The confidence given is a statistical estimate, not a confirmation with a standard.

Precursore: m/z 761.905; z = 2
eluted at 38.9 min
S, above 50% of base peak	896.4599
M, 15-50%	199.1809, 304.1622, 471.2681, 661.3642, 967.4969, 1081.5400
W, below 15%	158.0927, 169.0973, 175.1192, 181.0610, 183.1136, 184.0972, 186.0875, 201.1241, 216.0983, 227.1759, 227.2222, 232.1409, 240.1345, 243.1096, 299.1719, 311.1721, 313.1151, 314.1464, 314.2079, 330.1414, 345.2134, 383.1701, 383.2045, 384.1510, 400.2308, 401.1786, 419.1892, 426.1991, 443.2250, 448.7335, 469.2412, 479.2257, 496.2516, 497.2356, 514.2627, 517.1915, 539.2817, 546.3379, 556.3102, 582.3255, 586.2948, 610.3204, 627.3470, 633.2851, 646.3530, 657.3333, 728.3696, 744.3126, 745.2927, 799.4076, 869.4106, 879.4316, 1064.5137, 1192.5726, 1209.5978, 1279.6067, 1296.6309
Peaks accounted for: y(1)-NH3 = 158.0927; internal AP = 169.0973; y(1) = 175.1192; internal IS-H2O = 183.1136; internal NA = 186.0875; a(2) = 199.1809; internal IS = 201.1241; internal SQ = 216.0983; b(2) = 227.1759; y(2) = 232.1409; internal APA = 240.1345; internal QN = 243.1096; internal APAA = 311.1721; internal QNA = 314.1464; b(3) = 314.2079; internal SQN = 330.1414; y(4)-NH3 = 383.2045; y(4) = 400.2308; internal SQNA = 401.1786; internal PAAAD = 426.1991; internal ISQN = 443.2250; y(10)²⁺ = 448.7335; y(5) = 471.2681; internal PAAADA = 497.2356; b(5)-NH3 = 539.2817; b(5) = 556.3102; y(6) = 586.2948; b(6)-NH3 = 610.3204; b(6) = 627.3470; y(7) = 657.3333; y(8) = 728.3696; y(9) = 799.4076; y(10)-NH3 = 879.4316; y(10) = 896.4599; y(11) = 967.4969; y(12)-NH3 = 1064.5137; y(12) = 1081.5400; y(13)-NH3 = 1192.5726; y(13) = 1209.5978; y(14)-NH3 = 1279.6067; y(14) = 1296.6309
What it could be:
* LISQNAPAAADAPAGR, probability 0.99
Intensity explained: 76%
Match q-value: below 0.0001
Protein's organism: Danio rerio
Measured neutral mass: 1521.795 Da

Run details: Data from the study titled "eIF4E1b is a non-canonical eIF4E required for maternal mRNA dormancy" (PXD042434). The sample was prepared from Danio rerio. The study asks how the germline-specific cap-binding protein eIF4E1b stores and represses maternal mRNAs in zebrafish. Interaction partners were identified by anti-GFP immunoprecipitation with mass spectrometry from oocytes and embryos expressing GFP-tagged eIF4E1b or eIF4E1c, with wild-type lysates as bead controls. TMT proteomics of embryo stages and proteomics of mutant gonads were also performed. Enzymatic digestion was performed using trypsin. The spectra were recorded with HCD fragmentation.